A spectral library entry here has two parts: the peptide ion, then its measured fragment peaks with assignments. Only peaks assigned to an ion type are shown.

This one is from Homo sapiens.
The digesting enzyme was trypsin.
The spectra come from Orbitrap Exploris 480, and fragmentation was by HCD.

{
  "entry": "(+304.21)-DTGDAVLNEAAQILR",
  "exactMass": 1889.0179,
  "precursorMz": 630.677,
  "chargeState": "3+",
  "peaks": [[158.0928, 8, "y1-NH3"], [175.1193, 32, "y1"], [200.1030, 7, "int AQ"], [228.1354, 7, "int LN"], [244.0937, 8, "int NE"], [271.1773, 10, "y2-NH3"], [305.2149, 22, "cleaved tag"], [357.1776, 6, "int LNE"], [420.2430, 8, "b1"], [529.3464, 6, "y4"], [578.3123, 9, "b3"], [600.3831, 13, "y5"], [671.4209, 26, "y6"], [693.3382, 98, "b4"], [764.3746, 100, "b5"], [800.4644, 22, "y7"], [863.4449, 38, "b6"], [914.5070, 31, "y8"], [1010.5650, 6, "y9-NH3"], [1027.5897, 21, "y9"]]
}
Match confidence: high